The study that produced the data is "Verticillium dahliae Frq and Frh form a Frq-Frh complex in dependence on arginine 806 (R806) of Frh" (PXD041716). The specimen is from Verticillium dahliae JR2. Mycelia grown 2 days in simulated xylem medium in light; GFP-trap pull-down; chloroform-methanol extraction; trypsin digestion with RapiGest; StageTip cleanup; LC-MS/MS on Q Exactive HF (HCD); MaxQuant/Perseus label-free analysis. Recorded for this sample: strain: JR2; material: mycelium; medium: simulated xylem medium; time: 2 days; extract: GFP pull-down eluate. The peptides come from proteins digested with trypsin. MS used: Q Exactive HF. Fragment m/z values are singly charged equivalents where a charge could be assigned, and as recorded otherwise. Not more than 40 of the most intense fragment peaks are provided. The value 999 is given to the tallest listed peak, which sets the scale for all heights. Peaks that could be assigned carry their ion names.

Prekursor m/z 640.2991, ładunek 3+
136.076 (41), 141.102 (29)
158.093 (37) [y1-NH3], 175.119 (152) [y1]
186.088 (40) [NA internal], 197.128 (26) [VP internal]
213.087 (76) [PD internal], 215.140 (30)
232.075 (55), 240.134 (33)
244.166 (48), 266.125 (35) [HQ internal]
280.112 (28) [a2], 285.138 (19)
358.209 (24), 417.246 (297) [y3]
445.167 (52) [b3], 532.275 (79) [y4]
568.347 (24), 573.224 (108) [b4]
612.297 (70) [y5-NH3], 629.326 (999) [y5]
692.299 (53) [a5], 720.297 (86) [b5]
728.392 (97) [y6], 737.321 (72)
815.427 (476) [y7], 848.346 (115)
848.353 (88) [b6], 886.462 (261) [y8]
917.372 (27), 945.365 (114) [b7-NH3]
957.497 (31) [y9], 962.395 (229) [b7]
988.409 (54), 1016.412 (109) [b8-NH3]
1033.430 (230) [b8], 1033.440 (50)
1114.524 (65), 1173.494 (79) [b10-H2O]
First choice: C[Carbamidomethyl]FHQFQNAASVPDLER, confident
Molecular formula: C83H123N25O26S
Monoisotopic mass: 1917.8792 Da
Bonds covered: 12 of 15
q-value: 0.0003
Measured neutral mass: 1917.875 Da